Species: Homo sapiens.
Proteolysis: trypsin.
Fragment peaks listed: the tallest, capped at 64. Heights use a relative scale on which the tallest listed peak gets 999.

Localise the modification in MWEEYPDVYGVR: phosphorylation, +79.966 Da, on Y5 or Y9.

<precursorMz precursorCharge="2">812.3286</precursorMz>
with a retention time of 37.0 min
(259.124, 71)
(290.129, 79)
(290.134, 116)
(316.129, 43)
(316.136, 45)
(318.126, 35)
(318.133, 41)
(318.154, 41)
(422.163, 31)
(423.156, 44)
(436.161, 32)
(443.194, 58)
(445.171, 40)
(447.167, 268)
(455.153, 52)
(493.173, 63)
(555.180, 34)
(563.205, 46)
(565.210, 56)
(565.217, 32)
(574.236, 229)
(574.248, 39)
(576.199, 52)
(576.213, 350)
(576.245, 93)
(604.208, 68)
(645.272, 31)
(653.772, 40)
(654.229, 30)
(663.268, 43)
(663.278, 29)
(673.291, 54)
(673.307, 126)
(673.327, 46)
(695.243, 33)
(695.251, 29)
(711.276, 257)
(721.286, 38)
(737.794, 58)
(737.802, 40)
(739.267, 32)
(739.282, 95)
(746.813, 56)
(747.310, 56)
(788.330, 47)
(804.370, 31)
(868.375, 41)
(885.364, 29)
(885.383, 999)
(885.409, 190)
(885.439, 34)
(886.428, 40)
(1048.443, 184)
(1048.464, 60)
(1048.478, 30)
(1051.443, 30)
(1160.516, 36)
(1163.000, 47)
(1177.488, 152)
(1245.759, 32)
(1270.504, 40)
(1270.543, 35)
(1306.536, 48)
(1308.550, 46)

Y9 fits y4 at 574.236, y5 at 673.307 and y7 at 885.383; the alternative, Y5, fails to. Result: site Y9, MWEEYPDVY[Phospho]GVR.

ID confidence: 99%
Peak labels:
885.383: y7
576.213: b4
447.167: b3
711.276: a5
574.236: y4
1048.443: y8
1177.488: y9
673.307: y5
290.134: a2
739.282: b5
443.194: y7++
746.813: y11++
747.310: y11++ 13C
1306.536: y10
788.330: y6
316.129: internal WE
445.171: internal WEE
653.772: y10++
737.802: y11-H2O++
318.126: b2
555.180: internal PDVY[Phospho]